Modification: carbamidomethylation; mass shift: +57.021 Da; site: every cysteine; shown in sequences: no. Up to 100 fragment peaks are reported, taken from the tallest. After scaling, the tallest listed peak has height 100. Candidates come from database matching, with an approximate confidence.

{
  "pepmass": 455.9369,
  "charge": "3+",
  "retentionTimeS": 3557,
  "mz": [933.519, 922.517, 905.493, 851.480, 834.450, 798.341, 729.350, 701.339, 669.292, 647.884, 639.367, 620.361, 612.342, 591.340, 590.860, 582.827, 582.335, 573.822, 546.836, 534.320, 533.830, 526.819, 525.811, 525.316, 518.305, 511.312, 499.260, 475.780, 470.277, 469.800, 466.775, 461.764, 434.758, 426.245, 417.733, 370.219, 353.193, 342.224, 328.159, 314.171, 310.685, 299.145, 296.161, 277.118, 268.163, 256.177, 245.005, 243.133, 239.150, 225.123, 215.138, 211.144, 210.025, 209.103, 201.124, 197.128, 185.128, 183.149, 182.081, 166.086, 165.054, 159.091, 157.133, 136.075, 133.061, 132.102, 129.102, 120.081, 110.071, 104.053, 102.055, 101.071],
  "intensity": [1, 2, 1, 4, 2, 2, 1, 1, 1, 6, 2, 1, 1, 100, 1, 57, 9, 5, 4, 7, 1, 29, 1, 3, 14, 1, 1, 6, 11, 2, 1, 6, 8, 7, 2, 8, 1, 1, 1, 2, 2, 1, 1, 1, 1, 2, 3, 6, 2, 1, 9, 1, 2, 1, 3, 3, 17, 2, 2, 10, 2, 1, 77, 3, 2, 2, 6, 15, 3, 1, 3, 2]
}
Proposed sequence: AIELAPRNIRVN (99%)
Mods: none
Molecular formula: C59H104N20O17
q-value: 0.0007
Measured neutral mass: 1364.789 Da
Order not fixed by the main ion series: P6-V11
Ions assigned:
  133.061 y1
  434.758 y7++
  470.277 y8++
  526.819 y9++
  591.340 y10++
  647.884 y11++
  185.128 b2
  314.171 b3
  370.219 y3-H2O
  851.480 y7-NH3
  426.245 y7-NH3++
  922.517 y8-NH3
  461.764 y8-NH3++
  518.305 y9-NH3++
  582.335 y10-H2O++
  582.827 y10-NH3++
  639.367 y11-NH3++
  296.161 b3-H2O
  157.133 a2
  215.138 internal IE-CO
  225.123 internal IE-H2O
  243.133 internal IE
  256.177 internal RV
  102.055 immonium E

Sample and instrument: The biological material was derived from Homo sapiens. Experimental condition: material: prefrontal cortex, sarkosyl-insoluble filament extract; clinical group: FTLD-TDP type C; extract: sarkosyl-insoluble, chymotrypsin digest; fraction: 1. Digested with chymotrypsin. Mass spectrometer: Q Exactive Plus. Fragmentation method: HCD.